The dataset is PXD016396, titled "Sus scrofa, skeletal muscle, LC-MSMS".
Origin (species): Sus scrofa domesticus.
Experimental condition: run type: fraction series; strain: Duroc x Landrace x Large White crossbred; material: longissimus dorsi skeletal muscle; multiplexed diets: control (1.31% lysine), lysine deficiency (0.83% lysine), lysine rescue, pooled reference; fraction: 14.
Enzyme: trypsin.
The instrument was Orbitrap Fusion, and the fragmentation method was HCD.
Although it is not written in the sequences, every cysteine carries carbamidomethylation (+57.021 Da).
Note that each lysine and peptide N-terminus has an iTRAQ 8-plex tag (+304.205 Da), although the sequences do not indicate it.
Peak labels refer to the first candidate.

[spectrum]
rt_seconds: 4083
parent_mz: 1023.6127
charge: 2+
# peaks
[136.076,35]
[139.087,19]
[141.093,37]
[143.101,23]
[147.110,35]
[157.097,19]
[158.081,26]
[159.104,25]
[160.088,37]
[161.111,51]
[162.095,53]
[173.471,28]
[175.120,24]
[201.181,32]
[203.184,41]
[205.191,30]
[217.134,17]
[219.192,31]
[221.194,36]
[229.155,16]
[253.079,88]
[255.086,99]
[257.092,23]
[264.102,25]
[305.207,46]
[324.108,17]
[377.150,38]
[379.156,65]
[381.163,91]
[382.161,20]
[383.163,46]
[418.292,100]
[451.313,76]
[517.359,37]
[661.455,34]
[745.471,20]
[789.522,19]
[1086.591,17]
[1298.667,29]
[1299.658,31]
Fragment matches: 451.313 [y1]; 418.292 [b1]; 517.359 [b2]; 745.471 [b4]; 305.207 [intact tag]
Possible identities:
1) LVVEISDPDLPLK: probable
Modifications: only the fixed ones | Monoisotopic mass: 2045.2234 Da | Mass error: -6.1 ppm | Intensity explained: 18% | Bond coverage: 4 of 12 | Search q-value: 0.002 | Precursor neutral mass: 2045.211 Da | Residues the ladder does not order: V3-E4, I5-L12